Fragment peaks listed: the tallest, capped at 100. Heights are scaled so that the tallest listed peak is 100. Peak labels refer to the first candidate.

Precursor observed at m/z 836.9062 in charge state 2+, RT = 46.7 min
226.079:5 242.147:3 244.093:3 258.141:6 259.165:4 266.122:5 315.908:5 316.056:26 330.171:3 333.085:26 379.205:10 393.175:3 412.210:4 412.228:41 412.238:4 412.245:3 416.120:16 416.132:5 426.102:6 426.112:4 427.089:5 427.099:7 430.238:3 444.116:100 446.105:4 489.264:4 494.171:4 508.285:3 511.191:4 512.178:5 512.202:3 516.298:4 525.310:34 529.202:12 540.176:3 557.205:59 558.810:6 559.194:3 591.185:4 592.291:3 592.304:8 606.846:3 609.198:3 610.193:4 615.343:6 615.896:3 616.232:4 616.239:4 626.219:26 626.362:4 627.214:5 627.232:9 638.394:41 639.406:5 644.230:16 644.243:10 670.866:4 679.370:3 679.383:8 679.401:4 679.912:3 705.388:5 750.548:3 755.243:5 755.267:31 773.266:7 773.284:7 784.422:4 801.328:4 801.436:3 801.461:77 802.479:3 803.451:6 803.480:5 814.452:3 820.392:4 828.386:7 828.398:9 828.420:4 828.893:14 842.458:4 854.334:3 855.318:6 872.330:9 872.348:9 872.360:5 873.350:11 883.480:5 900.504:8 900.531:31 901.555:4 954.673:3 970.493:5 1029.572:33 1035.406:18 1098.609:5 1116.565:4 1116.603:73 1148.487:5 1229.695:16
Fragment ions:
- y3 +HQK, 412.228
- y4 +I, 525.310
- y5 +L, 638.394
- y6 +Y, 801.461
- y7 +V, 900.531
- y8 +E, 1029.572
- y9 +S, 1116.603
- y9^2, 558.810
- y10 +L, 1229.695
- y10^2, 615.343
- y11^2 +Q[Ammonia-loss], 670.866
- b3 +C[Carbamidomethyl]GD, 333.085
- b4 +Q[Ammonia-loss], 444.116
- b5 +L, 557.205
- b6 +S, 644.230
- b7 +E, 773.284
- b8 +V, 872.348
- b9 +Y, 1035.406
- b10 +L, 1148.487
- y2-17, 258.141
- y4-17, 508.285
- y6-17, 784.422
- y9-18, 1098.609
- y10-17^2, 606.846
- b4-18, 426.112
- b4-17, 427.089
- b5-17, 540.176
- b6-18, 626.219
- b6-17, 627.214
- b7-18, 755.267
- b8-18, 854.334
- b8-17, 855.318
- a4, 416.120
- a5, 529.202
- a6, 616.239
- p-17^2, 828.386
- int. HQ, 266.122
- int. IHQ, 379.205
Peptide candidates:
  C[Carbamidomethyl]GDQ[Ammonia-loss]LSEVYLIHQK, probability 0.75
Measured neutral mass: 1671.798 Da

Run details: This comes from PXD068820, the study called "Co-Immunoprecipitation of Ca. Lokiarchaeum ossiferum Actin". The sample was prepared from Candidatus Lokiarchaeum ossiferum. Digestion was done with trypsin. Data acquired on timsTOF HT.